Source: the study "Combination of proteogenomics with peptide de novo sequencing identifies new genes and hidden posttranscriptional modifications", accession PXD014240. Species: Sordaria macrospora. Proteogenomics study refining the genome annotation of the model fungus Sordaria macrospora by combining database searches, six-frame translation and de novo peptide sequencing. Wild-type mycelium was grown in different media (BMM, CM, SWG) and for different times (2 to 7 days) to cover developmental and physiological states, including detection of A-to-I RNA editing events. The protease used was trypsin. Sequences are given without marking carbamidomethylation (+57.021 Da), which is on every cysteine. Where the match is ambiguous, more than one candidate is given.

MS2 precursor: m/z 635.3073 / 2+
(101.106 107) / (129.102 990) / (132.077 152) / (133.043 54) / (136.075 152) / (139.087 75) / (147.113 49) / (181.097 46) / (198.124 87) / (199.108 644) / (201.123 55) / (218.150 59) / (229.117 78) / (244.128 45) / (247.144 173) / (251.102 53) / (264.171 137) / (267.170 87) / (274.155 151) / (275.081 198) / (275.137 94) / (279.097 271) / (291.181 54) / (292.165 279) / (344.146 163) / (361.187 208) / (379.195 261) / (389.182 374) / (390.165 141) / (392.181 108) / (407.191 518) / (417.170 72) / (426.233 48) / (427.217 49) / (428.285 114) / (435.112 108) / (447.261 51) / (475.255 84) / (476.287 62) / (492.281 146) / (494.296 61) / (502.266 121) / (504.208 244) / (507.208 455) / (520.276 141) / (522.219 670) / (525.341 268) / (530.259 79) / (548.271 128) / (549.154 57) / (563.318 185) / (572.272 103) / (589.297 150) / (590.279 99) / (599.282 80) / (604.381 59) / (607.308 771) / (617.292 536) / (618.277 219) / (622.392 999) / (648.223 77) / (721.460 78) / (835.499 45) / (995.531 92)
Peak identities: 129.102 (y1-H2O); 133.043 (immonium C(cam)); 147.113 (y1); 201.123 (y2-NH3); 218.150 (y2); 275.081 (b2); 428.285 (y4); 435.112 (b3); 525.341 (y5); 549.154 (b4); 622.392 (y6); 648.223 (b5); 721.460 (y7); 835.499 (y8); 995.531 (y9)
Peptide matches:
  NCCNVPPPLAK (confidence 99%)
Mods: only the fixed ones | Chemical formula: C53H88N16O16S2 | Monoisotopic mass: 1268.6006 Da | Precursor error: -0.4 ppm | Share of listed intensity explained: 26% | Bond coverage: 8 of 10 | Species: Sordaria macrospora | Precursor neutral mass: 1268.600 Da